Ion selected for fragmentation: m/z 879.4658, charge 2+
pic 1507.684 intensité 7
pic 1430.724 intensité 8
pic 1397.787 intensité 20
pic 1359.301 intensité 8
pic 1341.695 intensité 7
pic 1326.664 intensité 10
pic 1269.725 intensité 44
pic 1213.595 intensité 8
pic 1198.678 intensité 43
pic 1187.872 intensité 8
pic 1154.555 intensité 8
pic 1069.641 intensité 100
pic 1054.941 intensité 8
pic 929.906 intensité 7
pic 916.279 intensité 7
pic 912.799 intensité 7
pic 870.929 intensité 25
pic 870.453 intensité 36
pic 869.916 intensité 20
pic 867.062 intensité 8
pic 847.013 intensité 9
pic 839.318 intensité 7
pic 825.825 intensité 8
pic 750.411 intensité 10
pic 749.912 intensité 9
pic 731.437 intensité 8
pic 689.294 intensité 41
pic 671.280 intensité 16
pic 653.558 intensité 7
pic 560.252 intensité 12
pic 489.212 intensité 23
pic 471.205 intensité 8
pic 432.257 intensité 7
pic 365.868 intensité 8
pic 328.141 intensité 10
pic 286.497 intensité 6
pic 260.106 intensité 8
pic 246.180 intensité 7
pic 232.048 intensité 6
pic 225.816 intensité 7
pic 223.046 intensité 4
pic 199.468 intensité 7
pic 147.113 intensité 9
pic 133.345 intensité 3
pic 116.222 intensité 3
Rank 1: MGATGAAEPLQSVLWVK 0.99
Molecular formula: C79H128N20O23S
Precursor mass error: -0.7 ppm
Precursor neutral mass: 1756.917 Da
Explained peaks:
- 1069.641: y9
- 1269.725: y11
- 1198.678: y10
- 689.294: b8
- 870.453: parent-H2O 2+
- 489.212: b6
- 1397.787: y13
- 671.280: b8-H2O
- 560.252: b7
- 750.411: y14 2+ iso1
- 1326.664: b14
- 147.113: y1
- 749.912: y14 2+
- 1213.595: b13
- 731.437: y6
- 260.106: b3
- 471.205: b6-H2O
- 246.180: y2
- 432.257: y3

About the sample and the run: Recorded for this sample: run type: standard. Ions fragmented via HCD. Sample: chemically synthesised peptides.